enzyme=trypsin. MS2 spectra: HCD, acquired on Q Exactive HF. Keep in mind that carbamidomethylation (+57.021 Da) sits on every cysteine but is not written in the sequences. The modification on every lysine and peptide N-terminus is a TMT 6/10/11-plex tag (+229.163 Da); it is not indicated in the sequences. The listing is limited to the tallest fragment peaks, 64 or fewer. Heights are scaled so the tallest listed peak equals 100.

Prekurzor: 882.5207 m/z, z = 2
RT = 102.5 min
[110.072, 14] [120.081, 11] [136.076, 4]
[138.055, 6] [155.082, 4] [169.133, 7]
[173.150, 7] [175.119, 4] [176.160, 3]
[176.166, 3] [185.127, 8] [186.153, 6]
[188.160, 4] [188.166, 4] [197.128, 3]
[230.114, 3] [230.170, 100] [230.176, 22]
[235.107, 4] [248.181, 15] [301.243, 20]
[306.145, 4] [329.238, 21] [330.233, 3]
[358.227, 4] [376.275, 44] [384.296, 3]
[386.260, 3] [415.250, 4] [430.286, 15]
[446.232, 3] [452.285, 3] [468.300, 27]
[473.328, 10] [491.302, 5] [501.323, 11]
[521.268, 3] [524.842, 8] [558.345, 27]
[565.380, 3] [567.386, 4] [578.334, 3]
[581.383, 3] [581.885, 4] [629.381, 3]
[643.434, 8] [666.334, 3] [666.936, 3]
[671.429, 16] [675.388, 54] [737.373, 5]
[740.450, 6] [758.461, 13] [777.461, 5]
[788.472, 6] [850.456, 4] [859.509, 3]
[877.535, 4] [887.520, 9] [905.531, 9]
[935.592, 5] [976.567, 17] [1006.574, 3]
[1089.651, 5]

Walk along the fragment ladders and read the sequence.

The neutral mass calculated from the precursor m/z 882.5207 and charge 2+ is 1763.027 Da.

y ions read from the C-terminal end; the starting point is water plus a proton (19.018):
y1 376.275: +357.257 = K(+229.16)
y2 491.302: +115.027 = D
y3 578.334: +87.032 = S
y4 675.388: +97.054 = P
y5 788.472: +113.084 = L/I
y6 859.509: +71.037 = A
y7 1006.574: +147.065 = F
From the final y ion to the full peptide (MH+): 757.46 = a stretch that the mass alone does not identify

Start at 1.007 (a proton) and follow the b series from the N-terminus:
b1 329.238: +328.231 = V with the terminal +229.16
b2 430.286: +101.048 = T
b3 501.323: +71.037 = A
b4 558.345: +57.022 = G
b5 671.429: +113.084 = L/I
b6 758.461: +87.032 = S
b7 905.531: +147.070 = F
b8 976.567: +71.036 = A
b9 1089.651: +113.084 = L/I

The sequence assigned to this spectrum is VTAGISFAIPSDK, and its computed mass is 1763.023 Da. These steps cannot tell L from I.

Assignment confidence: 99%
Assignments: 120.081 F immonium | 185.127 internal AI | 230.114 internal TAG | 230.170 intact tag | 235.107 internal SF | 301.243 a1 | 306.145 internal SFA | 329.238 b1 | 376.275 y1 | 430.286 b2 | 473.328 a3 | 491.302 y2 | 501.323 b3 | 558.345 b4 | 578.334 y3 | 643.434 a5 | 671.429 b5 | 675.388 y4 | 740.450 b6-H2O | 758.461 b6 | 788.472 y5 | 859.509 y6 | 877.535 a7 | 887.520 b7-H2O | 905.531 b7 | 976.567 b8 | 1006.574 y7 | 1089.651 b9